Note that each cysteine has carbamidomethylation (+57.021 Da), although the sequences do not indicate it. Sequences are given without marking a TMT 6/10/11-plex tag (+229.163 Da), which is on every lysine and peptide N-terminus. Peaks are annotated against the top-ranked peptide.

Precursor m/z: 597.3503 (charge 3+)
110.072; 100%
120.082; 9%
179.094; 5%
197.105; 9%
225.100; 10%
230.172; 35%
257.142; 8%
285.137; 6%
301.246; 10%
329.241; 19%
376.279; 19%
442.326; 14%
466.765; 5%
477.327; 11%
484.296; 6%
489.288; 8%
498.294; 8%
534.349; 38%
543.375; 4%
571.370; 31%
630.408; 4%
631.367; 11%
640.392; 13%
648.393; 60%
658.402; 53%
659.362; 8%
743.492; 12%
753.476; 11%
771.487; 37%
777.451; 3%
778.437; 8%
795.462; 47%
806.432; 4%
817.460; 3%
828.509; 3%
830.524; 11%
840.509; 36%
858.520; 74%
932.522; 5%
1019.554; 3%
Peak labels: y(1) = 376.279; y(2) = 477.327; y(3) = 534.349; y(4) = 648.393; y(5) = 795.462; y(6) = 932.522; y(6)^2 = 466.765; y(7) = 1019.554; b(1) = 329.241; b(2) = 442.326; b(3) = 571.370; b(4) = 658.402; b(5) = 771.487; b(6) = 858.520; b(7)^2 = 498.294; y(4)-NH3 = 631.367; y(5)-H2O = 777.451; y(5)-NH3 = 778.437; b(4)-H2O = 640.392; b(5)-H2O = 753.476; b(6)-H2O = 840.509; b(7)-H2O^2 = 489.288; a(1) = 301.246; a(3) = 543.375; a(4) = 630.408; a(5) = 743.492; a(6) = 830.524; internal-SH-CO = 197.105; internal-SH = 225.100; internal-HF-CO = 257.142; internal-HF = 285.137; Imm-H = 110.072; Imm-F = 120.082; cleaved tag = 230.172
Possible sequences:
#1 VLESLSHFNGTK (high)
Elemental formula: C75[13C]8H134N18[15N]2O23
Share of listed intensity explained: 96%
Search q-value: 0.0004
From protein: UDP-N-acetylmuramate--L-alanine ligase (murC, Q24ZG1)
Taxon: Desulfitobacterium hafniense
Stretches of unproven order: none

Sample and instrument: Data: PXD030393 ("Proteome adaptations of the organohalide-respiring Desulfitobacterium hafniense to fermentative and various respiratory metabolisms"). Sample source (organism): Desulfitobacterium hafniense DCB-2. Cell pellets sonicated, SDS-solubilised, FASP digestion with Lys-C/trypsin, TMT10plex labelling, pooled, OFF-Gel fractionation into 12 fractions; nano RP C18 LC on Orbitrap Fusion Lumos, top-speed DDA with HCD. The sample: strain: DCB-2; material: cells; extract: OFF-Gel peptide fraction; fraction: 09. The protein sample was treated with trypsin for digestion. The spectra come from Orbitrap Fusion Lumos, and fragmentation was by HCD.